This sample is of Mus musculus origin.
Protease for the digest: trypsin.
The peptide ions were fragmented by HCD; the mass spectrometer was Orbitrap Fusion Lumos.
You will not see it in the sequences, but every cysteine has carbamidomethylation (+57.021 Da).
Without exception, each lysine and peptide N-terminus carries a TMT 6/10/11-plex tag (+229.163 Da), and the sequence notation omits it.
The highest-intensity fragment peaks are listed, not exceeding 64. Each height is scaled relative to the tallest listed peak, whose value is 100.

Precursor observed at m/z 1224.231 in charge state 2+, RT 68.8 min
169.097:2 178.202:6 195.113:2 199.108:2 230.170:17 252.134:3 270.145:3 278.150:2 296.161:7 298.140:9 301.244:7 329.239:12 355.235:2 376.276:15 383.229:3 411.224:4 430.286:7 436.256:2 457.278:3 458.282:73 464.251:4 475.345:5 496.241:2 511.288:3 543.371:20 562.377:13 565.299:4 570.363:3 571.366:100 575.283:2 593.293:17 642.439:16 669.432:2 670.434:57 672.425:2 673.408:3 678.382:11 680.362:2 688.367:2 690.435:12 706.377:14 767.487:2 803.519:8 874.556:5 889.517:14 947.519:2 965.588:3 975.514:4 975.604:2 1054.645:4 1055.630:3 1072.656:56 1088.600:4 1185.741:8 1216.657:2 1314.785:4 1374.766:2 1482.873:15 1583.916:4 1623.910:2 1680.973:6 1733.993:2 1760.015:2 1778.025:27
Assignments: 376.28 y1+ +K, 475.35 y2+ +V, 562.38 y3+ +S, 690.44 y4+ +Q, 803.52 y5+ +I, 874.56 y6+ +A, 975.60 y7+ +T, 1072.66 y8+ +P, 1185.74 y9+ +I, 1314.79 y10+ +E, 1482.87 y12+ +PA, 1583.92 y13+ +T, 1680.97 y14+ +P, 1778.03 y15+ +P, 889.52 y15++, 329.24 b1+ +V, 458.28 b2+ +E, 571.37 b3+ +L, 670.43 b4+ +V, 767.49 b5+ +P, 965.59 b7+ +PT, 672.43 y4-H2O+, 673.41 y4-NH3+, 1054.65 y8-H2O+, 1055.63 y8-NH3+, 1760.02 y15-H2O+, 301.24 a1+, 430.29 a2+, 543.37 a3+, 642.44 a4+, 169.10 internal-PA, 195.11 internal-PP, 199.11 internal-PT, 252.13 internal-TPA-H2O, 270.15 internal-TPA, 278.15 internal-PPT-H2O, 296.16 internal-PPT, 298.14 internal-PAE, 383.23 internal-IPTA, 411.22 internal-PAEI, 464.25 internal-PPTPA, 496.24 internal-PTPAE, 511.29 internal-PTAIQ, 593.29 internal-PPTPAE, 230.17 cleaved tag
Rank 1: VELVPPTPAEIPTAIQSVK
Estimated confidence: 99%
Modified residues: only the fixed ones | Molecular formula: C107[13C]8H193N23[15N]2O32 | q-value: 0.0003 | Measured neutral mass: 2446.447 Da | Stretches of unproven order: P8-A9